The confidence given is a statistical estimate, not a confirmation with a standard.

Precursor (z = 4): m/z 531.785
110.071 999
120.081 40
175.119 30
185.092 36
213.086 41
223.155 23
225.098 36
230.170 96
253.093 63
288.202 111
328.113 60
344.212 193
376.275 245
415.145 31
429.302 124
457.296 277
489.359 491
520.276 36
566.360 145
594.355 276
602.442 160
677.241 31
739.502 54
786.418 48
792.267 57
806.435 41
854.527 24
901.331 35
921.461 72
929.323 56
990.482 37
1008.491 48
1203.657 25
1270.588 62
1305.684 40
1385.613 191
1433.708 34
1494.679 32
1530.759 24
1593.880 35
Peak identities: 110.071 is imm. H, 489.359 is y2, 457.296 is b2, 594.355 is b3, 376.275 is y1, 344.212 is b1, 1385.613 is b10, 602.442 is y3, 566.360 is a3, 429.302 is a2, 230.170 is intact tag, 921.461 is b6, 253.093 is int. DH, 1270.588 is b9, 328.113 is int. PDD, 739.502 is y4, 1008.491 is b7, 213.086 is int. PD, 806.435 is b5, 120.081 is imm. F, 990.482 is b7-H2O, 185.092 is int. PD-CO, 225.098 is int. DH-CO, 1433.708 is y10, 677.241 is int. PDDSFD, 415.145 is int. PDDS, 1203.657 is y8, 854.527 is y5, 1530.759 is y11
Candidates: {"(tmt)-NIHPDDSFDDHIIK(tmt)": "near certain, 99%"}
Mods: a TMT 6/10/11-plex tag on the N-terminus and a TMT 6/10/11-plex tag on K14 | Chemical formula: C89[13C]8H148N22[15N]2O29 | Calculated mass: 2123.1053 Da | Cleavages seen: 12 of 13 | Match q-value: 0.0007 | Protein match: Dynein light intermediate chain (NEMVEDRAFT_v1g40628, A7RRH9) | Residues: 290-303 | Protein's organism: Nematostella vectensis | Precursor neutral mass: 2123.111 Da

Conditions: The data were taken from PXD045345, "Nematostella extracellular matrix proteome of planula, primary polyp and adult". The sample derives from Nematostella vectensis. Sample details: material: decellularized mesoglea (extracellular matrix). The proteins had been digested by trypsin. Instrument used: Q Exactive.